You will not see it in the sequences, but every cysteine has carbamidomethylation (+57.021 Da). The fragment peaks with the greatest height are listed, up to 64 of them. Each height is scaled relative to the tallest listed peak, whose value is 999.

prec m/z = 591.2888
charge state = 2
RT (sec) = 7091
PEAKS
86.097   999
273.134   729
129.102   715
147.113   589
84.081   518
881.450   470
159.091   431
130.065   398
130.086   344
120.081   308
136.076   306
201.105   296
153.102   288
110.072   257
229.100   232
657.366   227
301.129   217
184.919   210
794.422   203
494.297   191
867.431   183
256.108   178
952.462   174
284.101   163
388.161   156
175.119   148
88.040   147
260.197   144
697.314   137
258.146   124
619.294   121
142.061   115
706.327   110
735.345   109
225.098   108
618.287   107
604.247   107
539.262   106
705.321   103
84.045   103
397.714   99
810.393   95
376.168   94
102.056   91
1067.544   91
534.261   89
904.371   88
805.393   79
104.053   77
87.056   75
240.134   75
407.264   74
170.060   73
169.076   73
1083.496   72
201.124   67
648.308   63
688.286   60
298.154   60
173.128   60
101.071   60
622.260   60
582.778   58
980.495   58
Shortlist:
1) NWSHYSFLK - 99%
Modified residues: none
Molecular formula: C57H76N14O14
Calculated mass: 1180.5665 Da
Share of listed intensity explained: 62%
Bonds covered: 8 of 8
Protein: Phosphatidate cytidylyltransferase, mitochondrial (TAMM41, Q96BW9)
Organism: Homo sapiens
Observed mass: 1180.563 Da
Peak identities:
- 84.08: Imm-K-NH3
- 86.10: Imm-L/I
- 87.06: a1
- 110.07: Imm-H
- 120.08: Imm-F
- 129.10: y1-H2O
- 130.09: y1-NH3
- 136.08: Imm-Y
- 147.11: y1
- 159.09: Imm-W
- 225.10: internal SH
- 260.20: y2
- 273.13: a2
- 284.10: b2-NH3
- 301.13: b2
- 388.16: b3
- 397.71: y6^2
- 407.26: y3
- 494.30: y4
- 582.78: p-NH3^2
- 657.37: y5
- 688.29: b5
- 794.42: y6
- 881.45: y7
- 904.37: b7-H2O
- 1067.54: y8

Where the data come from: The sample was obtained from Homo sapiens. For digestion, trypsin was used. MS/MS fragmentation: HCD.